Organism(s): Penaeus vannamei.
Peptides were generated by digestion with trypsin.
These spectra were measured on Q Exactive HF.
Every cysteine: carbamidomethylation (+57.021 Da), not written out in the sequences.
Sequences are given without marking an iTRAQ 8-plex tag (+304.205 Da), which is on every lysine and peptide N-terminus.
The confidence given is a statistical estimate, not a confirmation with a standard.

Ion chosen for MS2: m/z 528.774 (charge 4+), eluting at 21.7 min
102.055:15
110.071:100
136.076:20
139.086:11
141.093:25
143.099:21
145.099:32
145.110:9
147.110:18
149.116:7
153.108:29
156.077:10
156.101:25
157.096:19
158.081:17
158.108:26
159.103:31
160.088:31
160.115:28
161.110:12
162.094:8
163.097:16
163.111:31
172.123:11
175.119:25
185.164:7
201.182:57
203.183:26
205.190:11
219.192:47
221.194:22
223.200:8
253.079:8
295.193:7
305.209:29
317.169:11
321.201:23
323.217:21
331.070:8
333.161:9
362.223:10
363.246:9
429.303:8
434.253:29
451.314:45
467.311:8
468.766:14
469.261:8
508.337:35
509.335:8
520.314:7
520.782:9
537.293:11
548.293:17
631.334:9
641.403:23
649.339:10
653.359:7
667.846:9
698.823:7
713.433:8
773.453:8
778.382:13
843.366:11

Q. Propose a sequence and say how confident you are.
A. ENTEFNHYGAHGK - 0.99

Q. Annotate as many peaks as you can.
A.
- 110.071: imm H
- 451.314: y1
- 508.337: y2
- 434.253: b1
- 305.209: cleaved tag
- 136.076: imm Y
- 548.293: b2
- 102.055: imm E
- 468.766: y6++
- 778.382: b4
- 537.293: y7++
- 649.339: b3
- 631.334: b3-H2O
- 667.846: y9++
- 773.453: y5
- 698.823: b9++

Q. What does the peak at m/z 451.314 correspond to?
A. The peak at m/z 451.314 is the ion y1, which here means the last residue (K), charge 1+.